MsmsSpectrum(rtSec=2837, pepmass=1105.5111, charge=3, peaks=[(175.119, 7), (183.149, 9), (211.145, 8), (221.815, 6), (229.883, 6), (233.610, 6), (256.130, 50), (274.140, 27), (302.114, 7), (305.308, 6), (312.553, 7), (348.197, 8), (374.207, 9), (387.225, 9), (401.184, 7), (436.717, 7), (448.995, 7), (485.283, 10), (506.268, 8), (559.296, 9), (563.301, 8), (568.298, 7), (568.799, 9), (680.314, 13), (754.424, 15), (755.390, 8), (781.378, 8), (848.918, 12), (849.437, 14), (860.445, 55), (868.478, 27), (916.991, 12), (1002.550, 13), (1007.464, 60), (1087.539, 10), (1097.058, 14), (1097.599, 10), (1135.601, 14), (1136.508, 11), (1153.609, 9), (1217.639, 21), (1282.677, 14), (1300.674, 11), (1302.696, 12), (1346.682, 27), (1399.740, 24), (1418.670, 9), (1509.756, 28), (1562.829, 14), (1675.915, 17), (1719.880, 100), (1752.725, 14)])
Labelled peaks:
506.268  y4
680.314  y5
781.378  y6
1007.464  y8
1136.508  y9
1752.725  y15
754.424  b7
868.478  b8
1153.609  b11
1300.674  b12
1399.740  b13
1562.829  b14
1135.601  b11-H2O
568.298  b11-H2O^2
568.799  b11-NH3^2
1282.677  b12-H2O
Ranking:
1. LTVHGFVNPTSFVYGSNDENEPETC(pam)MVEK (40%)
2. none of these (60%)
Precursor neutral mass: 3313.511 Da

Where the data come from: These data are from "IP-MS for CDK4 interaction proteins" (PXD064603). Source organism: Homo sapiens. Sample details: strain: HEK-293T; material: cells; genotype: Flag empty vector; treatment: anti-Flag immunoprecipitation; time: 48 h after transfection; extract: Flag M2-agarose pull-down, SDS-PAGE. The enzyme used for digestion was trypsin. MS/MS on Orbitrap Fusion Lumos, fragmentation by HCD.